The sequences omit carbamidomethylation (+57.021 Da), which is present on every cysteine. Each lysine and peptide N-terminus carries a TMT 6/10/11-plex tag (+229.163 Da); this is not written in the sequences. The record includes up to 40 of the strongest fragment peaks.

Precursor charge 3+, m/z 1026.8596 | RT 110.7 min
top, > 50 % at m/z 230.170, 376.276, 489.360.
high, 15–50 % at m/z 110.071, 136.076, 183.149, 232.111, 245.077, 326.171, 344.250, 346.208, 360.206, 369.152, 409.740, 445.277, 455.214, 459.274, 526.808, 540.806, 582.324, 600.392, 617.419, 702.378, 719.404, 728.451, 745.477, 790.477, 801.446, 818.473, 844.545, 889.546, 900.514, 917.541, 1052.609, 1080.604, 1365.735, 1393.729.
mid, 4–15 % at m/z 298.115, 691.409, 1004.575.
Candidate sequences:
#1 RGFEVVYM[+15.9949]TEPIDEYCVQQLK [99%]
Modified residues: oxidation on M8
Mass error: -1.2 ppm
Intensity explained: 82%
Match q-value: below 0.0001
Source protein: Heat shock protein HSP 90-beta (Hsp90ab1, P11499)
Residues: 506-526
Taxon: Mus musculus
Peak labels: y_1 at 376.276; cleaved tag at 230.170; y_2 at 489.360; imm. Y at 136.076; b_4 at 719.404; a_7 at 1052.609; a_6 at 889.546; b_4(2+) at 360.206; b_6 at 917.541; int PID at 326.171; b_6(2+) at 459.274; y_3 at 617.419; b_5 at 818.473; b_4-NH3 at 702.378; y_4 at 745.477; b_7(2+) at 540.806; b_5-NH3 at 801.446; b_6-NH3 at 900.514; b_5(2+) at 409.740; y_4-NH3 at 728.451; b_7 at 1080.604; int EPID at 455.214; y_5 at 844.545; b_10-CH4SO at 1393.729; a_5 at 790.477; y_3-NH3 at 600.392; int DE at 245.077; y_6 at 1004.575; a_4 at 691.409

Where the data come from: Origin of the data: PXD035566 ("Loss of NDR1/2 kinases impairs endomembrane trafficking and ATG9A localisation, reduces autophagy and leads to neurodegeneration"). The sample originates from Mus musculus. Experimental condition: strain: C57BL/6J background; material: hippocampus; time: postnatal day 20; extract: total proteome (phospho-enrichment flow-through), high-pH reversed-phase fraction; tmt mix: 5 control and 5 Ndr1/2 double knockout hippocampi; fraction: high-pH fraction 4. The protease here was trypsin. MS instrument: Orbitrap Eclipse | fragmentation: HCD.